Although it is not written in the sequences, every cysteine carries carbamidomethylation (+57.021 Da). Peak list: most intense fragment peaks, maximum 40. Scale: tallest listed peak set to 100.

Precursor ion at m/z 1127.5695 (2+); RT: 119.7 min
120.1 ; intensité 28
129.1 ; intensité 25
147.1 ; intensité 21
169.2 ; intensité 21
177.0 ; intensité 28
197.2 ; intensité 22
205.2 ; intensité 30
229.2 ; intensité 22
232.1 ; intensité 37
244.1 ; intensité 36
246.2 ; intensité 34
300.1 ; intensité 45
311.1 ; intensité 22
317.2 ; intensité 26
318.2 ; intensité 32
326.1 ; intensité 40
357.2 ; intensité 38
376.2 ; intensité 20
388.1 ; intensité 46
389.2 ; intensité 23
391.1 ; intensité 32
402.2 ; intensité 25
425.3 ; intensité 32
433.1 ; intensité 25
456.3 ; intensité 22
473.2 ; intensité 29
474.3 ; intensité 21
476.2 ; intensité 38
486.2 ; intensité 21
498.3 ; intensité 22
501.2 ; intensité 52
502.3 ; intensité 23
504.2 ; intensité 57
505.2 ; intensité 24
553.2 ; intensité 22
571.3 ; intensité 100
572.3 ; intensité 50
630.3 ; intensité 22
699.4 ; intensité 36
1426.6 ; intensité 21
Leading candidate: GFLDAIFDCANSLMKPVEVK
Match probability: 90%
Alternative assignments: -
Modified residues: only the fixed ones
Molecular formula: C101H160N24O30S2
Mass error: +3.1 ppm
Cleavages seen: 8 of 19
Source protein: Uncharacterized protein (SPN3US_0055, G5DEE8)
Location: 225-244
Organism: Salmonella phage
Measured neutral mass: 2253.124 Da
Stretches of unproven order: G1-F2, I6-M14, P16-E18
Assigned peaks:
120.1,imm F
129.1,y1-H2O
147.1,y1
177.0,a2
205.2,b2
229.2,y2-NH3
246.2,y2
300.1,b3-H2O
318.2,b3
433.1,b4
456.3,y4-H2O
476.2,a5
486.2,b5-H2O
504.2,b5
505.2,b5 M+1
553.2,y5-H2O
571.3,y5
572.3,y5 M+1
699.4,y6

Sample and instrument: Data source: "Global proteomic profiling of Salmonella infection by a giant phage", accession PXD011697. Derived from Salmonella phage SPN3US. The sample: material: cells; medium: M9CA medium with glucose. The enzyme used for digestion was trypsin. The instrument used was Orbitrap Fusion Lumos. The fragment scans are low resolution (about ±0.5 m/z).